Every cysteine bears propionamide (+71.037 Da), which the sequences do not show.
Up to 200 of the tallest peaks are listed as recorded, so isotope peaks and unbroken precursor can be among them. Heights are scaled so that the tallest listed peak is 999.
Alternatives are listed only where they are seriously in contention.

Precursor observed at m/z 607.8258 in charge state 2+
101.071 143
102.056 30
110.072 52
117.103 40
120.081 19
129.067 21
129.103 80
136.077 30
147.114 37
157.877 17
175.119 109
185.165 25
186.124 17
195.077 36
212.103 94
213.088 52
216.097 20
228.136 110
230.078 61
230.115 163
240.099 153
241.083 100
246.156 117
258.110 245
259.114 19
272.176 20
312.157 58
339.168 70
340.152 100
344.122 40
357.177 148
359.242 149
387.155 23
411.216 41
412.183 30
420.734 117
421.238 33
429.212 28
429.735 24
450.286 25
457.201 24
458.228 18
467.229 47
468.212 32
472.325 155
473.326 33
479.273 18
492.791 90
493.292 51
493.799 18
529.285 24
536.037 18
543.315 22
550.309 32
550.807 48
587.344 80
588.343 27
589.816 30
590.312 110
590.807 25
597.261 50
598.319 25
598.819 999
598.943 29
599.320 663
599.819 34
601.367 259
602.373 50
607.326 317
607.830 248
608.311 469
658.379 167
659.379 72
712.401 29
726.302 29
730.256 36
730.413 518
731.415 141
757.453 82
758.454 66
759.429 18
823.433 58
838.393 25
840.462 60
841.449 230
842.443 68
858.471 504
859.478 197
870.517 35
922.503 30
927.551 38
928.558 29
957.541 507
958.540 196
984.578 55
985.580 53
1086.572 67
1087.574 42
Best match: QEVQEELLAR
Confidence: 0.99
Elemental formula: C51H87N15O19
Monoisotopic mass: 1213.6303 Da
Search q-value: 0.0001
From protein: DNA-binding transcriptional regulator, FrmR family (SAMN02745219_00597, A0A1M6C5K6)
Location: 9-18
Order taken from the database: none
Ion assignments:
  175.12 y1 +R
  246.16 y2 +A
  359.24 y3 +L
  472.33 y4 +L
  601.37 y5 +E
  730.41 y6 +E
  858.47 y7 +Q
  429.74 y7(2+)
  957.54 y8 +V
  479.27 y8(2+)
  1086.57 y9 +E
  258.11 b2 +QE
  357.18 b3 +V
  712.40 y6-H2O
  840.46 y7-H2O
  841.45 y7-NH3
  420.73 y7-H2O(2+)
  240.10 b2-H2O
  241.08 b2-NH3
  339.17 b3-H2O
  340.15 b3-NH3
  467.23 b4-H2O
  468.21 b4-NH3
  726.30 b6-NH3
  838.39 b7-H2O
  101.07 a1
  230.12 a2
  598.82 parent-H2O(2+)
  228.14 VQ internal
  387.16 QEE internal
  102.06 immonium E
  259.11 b2 iso1
  421.24 y7-H2O(2+) iso1
  473.33 y4 iso1
  599.32 parent-H2O(2+) iso1
  599.82 parent-H2O(2+) iso2
  602.37 y5 iso1
  731.42 y6 iso1
  859.48 y7 iso1
  958.54 y8 iso1
  1087.57 y9 iso1

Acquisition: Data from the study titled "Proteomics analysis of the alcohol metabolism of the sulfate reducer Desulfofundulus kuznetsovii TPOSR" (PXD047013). The biological source of the sample is Desulfofundulus sp. TPOSR. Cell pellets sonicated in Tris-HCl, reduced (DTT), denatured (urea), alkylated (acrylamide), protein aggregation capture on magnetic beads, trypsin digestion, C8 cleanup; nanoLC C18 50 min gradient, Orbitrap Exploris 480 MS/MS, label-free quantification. Experimental condition: strain: TPOSR (DSM 110707); genome: GCF_011393055.1; material: cells; treatment: lactate (20 mM) as electron donor; time: mid-exponential phase. Digestion: trypsin. Tandem mass spectra were obtained on Orbitrap Exploris 480 by means of HCD fragmentation.